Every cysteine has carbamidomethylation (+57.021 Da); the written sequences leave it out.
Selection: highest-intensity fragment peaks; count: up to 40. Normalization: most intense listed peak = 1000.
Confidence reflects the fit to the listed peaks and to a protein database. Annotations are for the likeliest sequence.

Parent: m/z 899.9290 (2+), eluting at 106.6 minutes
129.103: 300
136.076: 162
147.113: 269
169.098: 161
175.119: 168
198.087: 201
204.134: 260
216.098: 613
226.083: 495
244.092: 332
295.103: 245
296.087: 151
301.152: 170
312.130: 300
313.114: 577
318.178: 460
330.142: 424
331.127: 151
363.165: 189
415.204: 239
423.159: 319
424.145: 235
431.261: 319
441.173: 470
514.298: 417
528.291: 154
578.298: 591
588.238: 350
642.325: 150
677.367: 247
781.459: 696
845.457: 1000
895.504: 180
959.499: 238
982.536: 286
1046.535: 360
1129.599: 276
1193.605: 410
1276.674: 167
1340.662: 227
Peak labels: y8 845.457, y8-CH4SO 781.459, a2 216.098, y5 578.298, b3-H2O 313.114, b2-H2O 226.083, b4-H2O 441.173, y3 318.178, NSQ internal 330.142, y5-CH4SO 514.298, y11 1193.605, y10 1046.535, b5-H2O 588.238, b2 244.092, y4 431.261, NSQ-H2O internal 312.130, y1-H2O 129.103, y10-CH4SO 982.536, y11-CH4SO 1129.599, y1 147.113, y2 204.134, y6 677.367, PAVM[+15.9949] internal 415.204, y9 959.499, y12 1340.662, SQF internal 363.165, y9-CH4SO 895.504, y3-NH3 301.152, y12-CH4SO 1276.674, PA internal 169.098, b3 331.127, PAVM[+15.9949]IN internal 642.325
Assignment: ENSQFFSNPAVM[+15.9949]INGK
Reliability: firm
Mods: oxidation on M12
Elemental formula: C78H119N21O26S
Error: +4.4 ppm
Backbone bonds with an ion: 13 of 15
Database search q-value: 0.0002
Taxon: Caenorhabditis elegans

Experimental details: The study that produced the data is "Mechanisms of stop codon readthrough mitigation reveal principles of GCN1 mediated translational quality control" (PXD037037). Species listed for the study: Caenorhabditis elegans and Homo sapiens. The sample was digested using trypsin. The spectra come from Q Exactive HF, and fragmentation was by HCD.